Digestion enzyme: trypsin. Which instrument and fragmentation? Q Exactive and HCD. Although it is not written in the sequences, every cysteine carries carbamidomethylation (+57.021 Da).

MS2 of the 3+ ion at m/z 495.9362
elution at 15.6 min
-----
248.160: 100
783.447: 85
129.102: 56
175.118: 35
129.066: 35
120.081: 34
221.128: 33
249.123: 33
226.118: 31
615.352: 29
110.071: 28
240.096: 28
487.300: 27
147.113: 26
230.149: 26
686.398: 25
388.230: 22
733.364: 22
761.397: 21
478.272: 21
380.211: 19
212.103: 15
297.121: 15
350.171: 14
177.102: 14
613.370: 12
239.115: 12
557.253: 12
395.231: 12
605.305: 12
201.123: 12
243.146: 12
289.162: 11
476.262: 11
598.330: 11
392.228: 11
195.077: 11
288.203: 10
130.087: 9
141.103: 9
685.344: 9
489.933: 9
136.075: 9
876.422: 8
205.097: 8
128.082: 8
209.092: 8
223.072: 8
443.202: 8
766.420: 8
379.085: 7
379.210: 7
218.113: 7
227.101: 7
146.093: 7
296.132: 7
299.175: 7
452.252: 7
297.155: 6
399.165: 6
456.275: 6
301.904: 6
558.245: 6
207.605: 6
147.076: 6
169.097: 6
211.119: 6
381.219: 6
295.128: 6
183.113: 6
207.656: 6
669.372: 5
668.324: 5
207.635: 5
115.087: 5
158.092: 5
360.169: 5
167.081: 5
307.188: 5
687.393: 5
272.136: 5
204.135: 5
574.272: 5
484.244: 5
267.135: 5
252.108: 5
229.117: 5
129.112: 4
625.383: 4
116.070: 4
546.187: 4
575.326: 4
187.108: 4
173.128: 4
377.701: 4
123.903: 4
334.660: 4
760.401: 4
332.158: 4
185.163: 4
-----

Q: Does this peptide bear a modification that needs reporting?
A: Nope.

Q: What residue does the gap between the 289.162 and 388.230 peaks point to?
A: The spacing comes out at 99.068. That corresponds to valine (V), residue mass 99.068.

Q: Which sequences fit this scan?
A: QQGFNKPAQVVNR
Probability correct: 99%

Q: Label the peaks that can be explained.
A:
| m/z | ion |
|---|---|
| 175.118 | y1 |
| 289.162 | y2 |
| 388.230 | y3 |
| 487.300 | y4 |
| 615.352 | y5 |
| 686.398 | y6 |
| 783.447 | y7 |
| 392.228 | y7++ |
| 456.275 | y8++ |
| 158.092 | y1-NH3 |
| 272.136 | y2-NH3 |
| 598.330 | y5-NH3 |
| 669.372 | y6-NH3 |
| 766.420 | y7-NH3 |
| 239.115 | b2-H2O |
| 240.096 | b2-NH3 |
| 296.132 | b3-H2O |
| 297.121 | b3-NH3 |
| 443.202 | b4-H2O |
| 557.253 | b5-H2O |
| 685.344 | b6-H2O |
| 489.933 | p-H2O+++ |
| 297.155 | int. PAQ |
| 120.081 | immonium F |
| 129.112 | immonium R |

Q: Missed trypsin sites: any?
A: Zero missed sites.

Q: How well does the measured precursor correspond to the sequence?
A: By calculation the m/z is 495.9355, which means an error of +1.3 ppm.

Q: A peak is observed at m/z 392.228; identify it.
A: Assignment for m/z 392.228: y7++, i.e. the last 7 residues (PAQVVNR), charge 2+.

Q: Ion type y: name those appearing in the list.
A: y1, y2, y3, y4, y5, y6, y7 and y8.